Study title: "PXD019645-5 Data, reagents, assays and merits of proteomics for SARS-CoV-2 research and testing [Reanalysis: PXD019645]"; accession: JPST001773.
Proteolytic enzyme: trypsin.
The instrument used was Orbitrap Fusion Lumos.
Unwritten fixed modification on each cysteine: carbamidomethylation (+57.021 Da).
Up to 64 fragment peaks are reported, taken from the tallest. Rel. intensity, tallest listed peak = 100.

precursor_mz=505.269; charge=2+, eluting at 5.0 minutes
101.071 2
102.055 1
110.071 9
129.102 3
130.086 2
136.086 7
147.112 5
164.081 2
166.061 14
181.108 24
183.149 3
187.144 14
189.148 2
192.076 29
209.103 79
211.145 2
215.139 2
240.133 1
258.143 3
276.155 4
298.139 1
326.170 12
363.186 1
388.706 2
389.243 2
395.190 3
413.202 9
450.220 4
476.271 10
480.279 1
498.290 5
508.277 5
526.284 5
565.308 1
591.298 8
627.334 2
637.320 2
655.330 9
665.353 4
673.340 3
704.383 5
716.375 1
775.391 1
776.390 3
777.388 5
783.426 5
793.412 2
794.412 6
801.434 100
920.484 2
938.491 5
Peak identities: immonium E = 102.06 | immonium H = 110.07 | y1-H2O = 129.10 | y1-NH3 = 130.09 | y1 = 147.11 | a2 = 181.11 | int(PL-CO) = 183.15 | b2 = 209.10 | int(PL) = 211.15 | y2-H2O = 258.14 | y2 = 276.16 | int(PLD) = 326.17 | y3 = 389.24 | int(PLDS) = 413.20 | y4 = 476.27 | int(PLDSL) = 526.28 | y5 = 591.30 | int(PLDSLE) = 655.33 | y6 = 704.38 | b7-H2O = 716.38 | y7-H2O = 783.43 | y7 = 801.43 | y8-H2O = 920.48 | y8 = 938.49
Candidate: AHPLDSLEK
Certainty: 99%
Calculated monoisotopic mass: 1008.5240 Da
Explained intensity: 71%
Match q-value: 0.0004
Observed mass: 1008.523 Da